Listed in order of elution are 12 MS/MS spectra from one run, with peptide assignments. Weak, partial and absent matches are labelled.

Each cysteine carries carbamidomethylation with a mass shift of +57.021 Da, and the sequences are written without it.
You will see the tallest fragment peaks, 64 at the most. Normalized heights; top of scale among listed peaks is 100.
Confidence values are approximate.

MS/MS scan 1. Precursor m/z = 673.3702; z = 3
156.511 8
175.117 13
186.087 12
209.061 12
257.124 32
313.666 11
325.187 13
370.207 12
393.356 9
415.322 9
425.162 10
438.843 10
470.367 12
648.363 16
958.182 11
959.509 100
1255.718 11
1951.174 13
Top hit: AGQLLAASPLHPVDTATTVR
Probability: 0.90
Mods: none | Matched intensity: 63% | Source protein: YCII-related domain-containing protein (NITMOv2_0457, A0A0K2G7F8) | Taxon: Nitrospira moscoviensis
Labelled peaks:
175.117: y1
648.363: y6
959.509: y9
257.124: b3
370.207: b4
1255.718: b13
186.087: int. GQ

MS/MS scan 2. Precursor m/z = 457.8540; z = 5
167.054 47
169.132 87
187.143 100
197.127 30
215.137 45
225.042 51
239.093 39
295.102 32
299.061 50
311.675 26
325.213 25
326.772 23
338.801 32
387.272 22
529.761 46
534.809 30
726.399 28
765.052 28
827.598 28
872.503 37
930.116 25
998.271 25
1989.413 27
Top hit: TLSPLHVPSGPMPVFAEHLKK
Probability: 0.60
Labelled peaks:
872.503: y7
534.809: y9^2
215.137: b2
197.127: b2-H2O
187.143: a2

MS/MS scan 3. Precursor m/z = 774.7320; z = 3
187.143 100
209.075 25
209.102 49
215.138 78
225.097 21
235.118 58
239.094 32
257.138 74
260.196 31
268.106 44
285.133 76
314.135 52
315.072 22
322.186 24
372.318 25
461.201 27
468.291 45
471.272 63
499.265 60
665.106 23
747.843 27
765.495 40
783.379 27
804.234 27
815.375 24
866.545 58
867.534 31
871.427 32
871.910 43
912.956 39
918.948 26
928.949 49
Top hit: TIFHPTDFSADSHTALIHALK
Probability: 0.90
Mods: none | Matched intensity: 45% | Source protein: Putative Universal stress protein (NITMOv2_1043, A0A0K2G9E5) | Taxon: Nitrospira moscoviensis
Labelled peaks:
260.196: y2
468.291: y4
765.495: y7
866.545: y8
215.138: b2
499.265: b4
918.948: b17-H2O^2
187.143: a2
471.272: a4
314.135: int. PTD
322.186: int. IHA
461.201: int. PTDF

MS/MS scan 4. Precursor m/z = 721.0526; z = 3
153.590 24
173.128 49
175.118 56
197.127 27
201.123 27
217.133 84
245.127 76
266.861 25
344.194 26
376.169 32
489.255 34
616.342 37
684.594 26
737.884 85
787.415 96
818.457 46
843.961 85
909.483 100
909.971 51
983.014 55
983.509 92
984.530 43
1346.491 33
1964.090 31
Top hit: VPFMLVAGDREVQSGTLSVR
Probability: 0.90
Mods: none | Matched intensity: 78% | Source protein: Threonine--tRNA ligase (thrS, A0A0K2G831) | Taxon: Nitrospira moscoviensis
Labelled peaks:
175.118: y1
616.342: y11^2
737.884: y14^2
787.415: y15^2
843.961: y16^2
909.483: y17^2
983.014: y18^2
197.127: b2
344.194: b3
173.128: int. LS-CO
201.123: int. LS
217.133: int. PF-CO
245.127: int. PF
376.169: int. PFM
489.255: int. PFML
983.509: y18^2 13C

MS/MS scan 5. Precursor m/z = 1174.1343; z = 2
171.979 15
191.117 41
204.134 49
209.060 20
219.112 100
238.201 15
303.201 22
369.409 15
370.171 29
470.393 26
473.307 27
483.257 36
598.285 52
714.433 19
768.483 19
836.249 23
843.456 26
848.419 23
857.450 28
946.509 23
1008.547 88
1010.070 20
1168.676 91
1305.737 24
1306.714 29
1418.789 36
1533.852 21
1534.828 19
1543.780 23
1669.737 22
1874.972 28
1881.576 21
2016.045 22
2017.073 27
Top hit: AFLPGSQIDLHPVRDLDGLVGK
Probability: 0.90
Mods: none | Matched intensity: 60% | Source protein: Small ribosomal subunit protein bS1 (rpsA, A0A0K2G782) | Taxon: Nitrospira moscoviensis
Labelled peaks:
204.134: y2
303.201: y3
473.307: y5
1168.676: y11
1305.737: y12
1418.789: y13
1533.852: y14
1008.547: y19^2
219.112: b2
1874.972: b17
191.117: a2
370.171: int. PGSQ
483.257: int. PGSQI
598.285: int. PGSQID

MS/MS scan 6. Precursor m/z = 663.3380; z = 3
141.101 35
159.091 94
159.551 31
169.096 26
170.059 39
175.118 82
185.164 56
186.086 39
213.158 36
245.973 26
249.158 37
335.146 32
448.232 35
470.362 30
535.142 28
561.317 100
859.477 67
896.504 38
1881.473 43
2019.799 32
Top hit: IVAGCIAEWEGQILLCR
Probability: 0.90
Mods: only the fixed ones | Matched intensity: 60% | Source protein: Putative Nudix hydrolase, MutT family (NITMOv2_2319, A0A0K2GCZ2) | Taxon: Nitrospira moscoviensis
Labelled peaks:
175.118: y1
335.146: y2
448.232: y3
561.317: y4
859.477: y7
213.158: b2
185.164: a2
186.086: int. GQ
159.091: W immonium

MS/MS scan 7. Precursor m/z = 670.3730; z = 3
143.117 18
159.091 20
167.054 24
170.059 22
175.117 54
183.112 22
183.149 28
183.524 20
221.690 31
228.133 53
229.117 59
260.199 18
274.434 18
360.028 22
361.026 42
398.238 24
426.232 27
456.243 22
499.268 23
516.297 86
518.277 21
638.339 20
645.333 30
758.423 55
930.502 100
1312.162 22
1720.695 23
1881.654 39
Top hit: VEVQVPASGLVTALEPIMR
Probability: 0.90
Mods: none | Matched intensity: 54% | Source protein: Alpha,alpha-trehalose-phosphate synthase (UDP-forming) (NITMOv2_2494, A0A0K2GE99) | Taxon: Nitrospira moscoviensis
Labelled peaks:
175.117: y1
516.297: y4
645.333: y5
758.423: y6
930.502: y8
229.117: b2
456.243: b4
499.268: y4-NH3
228.133: int. VQ
426.232: int. PASGL

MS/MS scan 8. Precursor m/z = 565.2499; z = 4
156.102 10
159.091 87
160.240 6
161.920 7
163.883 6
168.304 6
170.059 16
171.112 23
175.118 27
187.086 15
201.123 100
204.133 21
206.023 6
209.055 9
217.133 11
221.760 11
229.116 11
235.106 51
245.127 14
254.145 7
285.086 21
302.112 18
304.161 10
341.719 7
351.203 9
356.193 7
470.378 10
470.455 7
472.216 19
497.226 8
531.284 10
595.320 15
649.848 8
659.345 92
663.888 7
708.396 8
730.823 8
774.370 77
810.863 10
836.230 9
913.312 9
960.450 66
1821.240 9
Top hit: DIDFFSMCEHHMLPFFGK
Probability: 0.90
Mods: only the fixed ones | Matched intensity: 20% | Source protein: GTP cyclohydrolase 1 (folE, A0A0K2GHX1) | Taxon: Nitrospira moscoviensis
Labelled peaks:
204.133: y2
351.203: y3
595.320: y5
708.396: y6
810.863: y13^2
229.116: b2
201.123: a2

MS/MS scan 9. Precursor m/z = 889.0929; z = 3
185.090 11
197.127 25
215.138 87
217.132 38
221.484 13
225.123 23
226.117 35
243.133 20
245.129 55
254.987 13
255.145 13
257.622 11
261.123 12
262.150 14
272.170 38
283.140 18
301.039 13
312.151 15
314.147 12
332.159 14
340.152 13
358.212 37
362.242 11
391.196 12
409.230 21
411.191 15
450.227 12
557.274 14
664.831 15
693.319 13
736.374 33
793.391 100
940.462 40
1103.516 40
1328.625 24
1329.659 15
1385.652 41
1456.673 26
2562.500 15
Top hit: ELSPFLMLDYAGPQYFGPTEHPR
Probability: 0.90
Mods: none | Matched intensity: 80% | Source protein: Putative Quercetin 2,3-dioxygenase (NITMOv2_0011, A0A0K2G6A6) | Taxon: Nitrospira moscoviensis
Labelled peaks:
272.170: y2
409.230: y3
736.374: y6
793.391: y7
940.462: y8
1103.516: y9
1328.625: y11
664.831: y11^2
1385.652: y12
693.319: y12^2
1456.673: y13
243.133: b2
255.145: y2-NH3
261.123: y4-NH3^2
225.123: b2-H2O
312.151: b3-H2O
215.138: a2
185.090: int. SP
217.132: int. PF-CO
226.117: int. PQ
245.129: int. PF
283.140: int. GPQ
314.147: int. SPF-H2O
332.159: int. SPF
358.212: int. PFL

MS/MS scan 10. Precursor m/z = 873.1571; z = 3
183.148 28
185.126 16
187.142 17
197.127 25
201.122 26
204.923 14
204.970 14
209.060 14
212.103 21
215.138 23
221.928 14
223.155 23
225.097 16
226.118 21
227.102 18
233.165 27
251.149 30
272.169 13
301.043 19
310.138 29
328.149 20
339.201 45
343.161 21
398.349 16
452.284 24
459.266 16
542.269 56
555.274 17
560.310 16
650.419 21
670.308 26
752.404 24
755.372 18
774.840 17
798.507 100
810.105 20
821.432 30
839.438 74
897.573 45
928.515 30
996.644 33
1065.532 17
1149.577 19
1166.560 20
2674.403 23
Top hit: HLYQPLSPETINDLVVPLQIVTK
Probability: 0.90
Mods: none | Matched intensity: 51% | Source protein: Glycosyl transferase family 2 (NITMOv2_3396, A0A0K2GFP9) | Taxon: Nitrospira moscoviensis
Labelled peaks:
798.507: y7
897.573: y8
996.644: y9
251.149: b2
542.269: b4
752.404: b6
839.438: b7
1065.532: b9
821.432: b7-H2O
223.155: a2
310.138: int. PET-H2O
328.149: int. PET
339.201: int. QPL
343.161: int. IND
452.284: int. PLQI
555.274: int. PETIN

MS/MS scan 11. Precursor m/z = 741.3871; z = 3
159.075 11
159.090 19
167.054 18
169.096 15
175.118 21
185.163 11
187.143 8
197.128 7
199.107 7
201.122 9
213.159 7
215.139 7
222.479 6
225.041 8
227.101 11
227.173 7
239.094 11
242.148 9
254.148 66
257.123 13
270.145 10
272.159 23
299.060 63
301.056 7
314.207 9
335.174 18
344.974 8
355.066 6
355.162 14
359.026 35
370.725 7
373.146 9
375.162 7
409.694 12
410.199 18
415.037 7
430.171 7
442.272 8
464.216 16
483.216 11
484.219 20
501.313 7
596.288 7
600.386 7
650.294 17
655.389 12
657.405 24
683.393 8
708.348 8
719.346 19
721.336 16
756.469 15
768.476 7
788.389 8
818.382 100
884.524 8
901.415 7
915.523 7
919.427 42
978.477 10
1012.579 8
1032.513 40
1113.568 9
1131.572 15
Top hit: ASLLSSYGAQLVLTPAWEGMK
Probability: 0.99
Mods: none | Matched intensity: 58% | Source protein: cysteine synthase (cysK, A0A0K2GDY0) | Taxon: Nitrospira moscoviensis
Labelled peaks:
335.174: y3
464.216: y4
650.294: y5
721.336: y6
818.382: y7
409.694: y7^2
919.427: y8
1032.513: y9
1131.572: y10
159.075: b2
272.159: b3
978.477: b10
901.415: y8-H2O
1113.568: y10-H2O
254.148: b3-H2O
169.096: int. PA
185.163: int. LV-CO
187.143: int. LT-CO
197.128: int. LT-H2O
199.107: int. TP
201.122: int. SL
213.159: int. LV
215.139: int. LT
227.173: int. LL
242.148: int. QL
257.123: int. GAQ
270.145: int. TPA
314.207: int. SLL
373.146: int. WEG
484.219: int. PAWE
159.090: W immonium

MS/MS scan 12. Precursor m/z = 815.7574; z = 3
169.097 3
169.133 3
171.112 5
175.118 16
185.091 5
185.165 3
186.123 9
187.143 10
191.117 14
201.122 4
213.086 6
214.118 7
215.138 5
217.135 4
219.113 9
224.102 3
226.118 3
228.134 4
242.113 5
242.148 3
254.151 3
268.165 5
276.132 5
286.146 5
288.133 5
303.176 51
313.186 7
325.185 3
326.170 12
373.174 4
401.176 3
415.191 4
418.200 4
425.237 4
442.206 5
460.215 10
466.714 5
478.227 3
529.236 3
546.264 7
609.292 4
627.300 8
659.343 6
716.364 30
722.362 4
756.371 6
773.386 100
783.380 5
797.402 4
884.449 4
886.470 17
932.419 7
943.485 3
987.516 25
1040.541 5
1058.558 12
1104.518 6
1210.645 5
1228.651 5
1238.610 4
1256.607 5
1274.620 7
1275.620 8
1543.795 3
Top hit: AFGTTPDLVSDLGLATIGGLQDQR
Probability: 0.99
Mods: none | Matched intensity: 77% | Source protein: Beta-N-acetylglucosaminidase (nagZ, A0A0K2G6R4) | Taxon: Nitrospira moscoviensis
Labelled peaks:
175.118: y1
303.176: y2
418.200: y3
546.264: y4
659.343: y5
716.364: y6
773.386: y7
886.470: y8
987.516: y9
1058.558: y10
1228.651: y12
1543.795: y15
219.113: b2
276.132: b3
478.227: b5
1104.518: b11
1274.620: b13
286.146: y2-NH3
401.176: y3-NH3
529.236: y4-NH3
1040.541: y10-H2O
1210.645: y12-H2O
460.215: b5-H2O
884.449: b9-H2O
1256.607: b13-H2O
191.117: a2
171.112: int. LG
185.091: int. PD-CO
187.143: int. TI-CO
213.086: int. PD
215.138: int. TI
228.134: int. IGG
242.148: int. LQ
326.170: int. PDL
425.237: int. PDLV
1275.620: b13 13C

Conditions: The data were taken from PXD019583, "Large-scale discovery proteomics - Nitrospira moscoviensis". Biological source: Nitrospira moscoviensis. Conditions of this sample: run type: fraction series; strain: M-1; genome: NZ_CP011801.1; material: cells; medium: NOB mineral salts medium with nitrite; setting: membrane bioreactor, steady state; extract: soluble protein fraction, high pH reversed-phase fractionated; fraction: high pH fraction 7. The proteins were cleaved with trypsin. Spectrometer: Q Exactive.